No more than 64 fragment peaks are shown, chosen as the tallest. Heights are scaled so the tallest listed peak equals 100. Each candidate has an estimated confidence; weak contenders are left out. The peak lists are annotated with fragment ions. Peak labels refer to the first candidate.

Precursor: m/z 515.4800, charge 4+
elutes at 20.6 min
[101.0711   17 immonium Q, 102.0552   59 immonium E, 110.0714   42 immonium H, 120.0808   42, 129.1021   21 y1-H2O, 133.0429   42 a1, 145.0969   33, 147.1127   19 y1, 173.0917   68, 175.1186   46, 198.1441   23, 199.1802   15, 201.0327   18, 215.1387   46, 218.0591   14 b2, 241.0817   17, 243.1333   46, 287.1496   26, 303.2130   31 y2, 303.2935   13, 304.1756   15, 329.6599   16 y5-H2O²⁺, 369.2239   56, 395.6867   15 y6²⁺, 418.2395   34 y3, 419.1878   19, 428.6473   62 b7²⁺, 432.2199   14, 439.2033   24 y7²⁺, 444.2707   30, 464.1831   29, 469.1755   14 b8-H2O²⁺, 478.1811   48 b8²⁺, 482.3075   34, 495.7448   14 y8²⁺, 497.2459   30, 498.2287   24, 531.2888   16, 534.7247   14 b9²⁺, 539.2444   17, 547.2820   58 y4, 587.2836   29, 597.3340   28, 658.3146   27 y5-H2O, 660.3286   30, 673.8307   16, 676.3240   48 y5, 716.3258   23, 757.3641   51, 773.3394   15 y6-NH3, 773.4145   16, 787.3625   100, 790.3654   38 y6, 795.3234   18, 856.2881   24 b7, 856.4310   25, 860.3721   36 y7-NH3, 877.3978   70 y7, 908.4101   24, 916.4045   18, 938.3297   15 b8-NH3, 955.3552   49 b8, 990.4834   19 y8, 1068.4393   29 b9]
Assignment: C[+57.0215]GQEEHDVLLSNEEDRK with an M+1 precursor - probable
Chemical formula: C82H132N26O34S
Calculated monoisotopic mass: 2056.9120 Da
Intensity explained: 46%
Cleavages seen: 11 of 16
Protein match: Testin (TES, Q9UGI8)
Observed mass: 2057.891 Da (M+1 peak)
Stretches of unproven order: C1-G2, Q3-D7

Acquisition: The sample was taken from Homo sapiens. Sample details: strain: HEK293; material: cells; extract: total proteome; method: SILAC labelling; fraction: 05. Protein cleavage by trypsin. Fragmentation type: HCD.